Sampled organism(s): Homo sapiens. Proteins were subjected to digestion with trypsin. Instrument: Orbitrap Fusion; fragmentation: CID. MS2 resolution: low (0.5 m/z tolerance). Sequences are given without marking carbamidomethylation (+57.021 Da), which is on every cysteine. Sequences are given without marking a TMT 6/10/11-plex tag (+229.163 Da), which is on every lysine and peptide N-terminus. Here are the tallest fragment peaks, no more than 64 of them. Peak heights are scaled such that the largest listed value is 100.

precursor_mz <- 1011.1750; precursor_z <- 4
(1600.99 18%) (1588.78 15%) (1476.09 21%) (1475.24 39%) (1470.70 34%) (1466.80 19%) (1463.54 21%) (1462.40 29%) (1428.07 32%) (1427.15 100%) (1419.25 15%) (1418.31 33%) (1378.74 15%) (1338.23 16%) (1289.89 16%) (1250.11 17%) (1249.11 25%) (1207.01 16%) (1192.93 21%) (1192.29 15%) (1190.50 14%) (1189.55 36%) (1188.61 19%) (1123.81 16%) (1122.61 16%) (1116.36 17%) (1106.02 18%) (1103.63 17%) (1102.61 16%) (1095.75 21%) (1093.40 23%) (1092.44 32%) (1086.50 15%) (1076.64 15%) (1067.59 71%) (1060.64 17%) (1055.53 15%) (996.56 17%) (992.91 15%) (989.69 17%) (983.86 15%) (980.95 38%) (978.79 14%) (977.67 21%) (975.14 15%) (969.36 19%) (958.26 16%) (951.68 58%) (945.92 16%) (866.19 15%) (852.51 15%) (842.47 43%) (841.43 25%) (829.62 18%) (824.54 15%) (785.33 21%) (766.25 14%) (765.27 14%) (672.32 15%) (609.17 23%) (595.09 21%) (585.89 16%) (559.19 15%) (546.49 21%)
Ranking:
1. ETPN[Deamidated]LGPYSPCVLCACNGHSETCDPETGVCNCR (probable)
Formula: C159[13C]4H254N47[15N]O60S6; Monoisotopic mass: 4040.6729 Da; Mass error: -0.5 ppm; Bonds covered: 14 of 32; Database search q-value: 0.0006; Source protein: Laminin subunit gamma-1 (LAMC1, P11047); Residues: 711-743; Precursor neutral mass: 4040.671 Da; Order taken from the database: E1-N4, P7-Y8, C11-V12, C14-T22, P25-E26, G28-V29, C30-R33
Fragment ions:
| m/z | ion |
|---|---|
| 609.17 | y4 |
| 672.32 | b4 |
| 765.27 | y6 |
| 785.33 | b5 |
| 842.47 | b6 |
| 866.19 | y7 or y22^3+ |
| 951.68 | y24^3+ |
| 980.95 | y25^3+ |
| 1067.59 | y27^3+ |
| 1092.44 | y9 |
| 1093.40 | y9 isotope |
| 1102.61 | b8 |
| 1189.55 | b9 |
| 1190.50 | b9 isotope |
| 1192.93 | y20^2+ |
| 1249.11 | y21^2+ |
| 1338.23 | b22^2+ |
| 1378.74 | y23^2+ |
| 1418.31 | b23^2+ |
| 1427.15 | y24^2+ |
| 1466.80 | b24-H2O^2+ |
| 1470.70 | y25^2+ |
| 1588.78 | b26^2+ |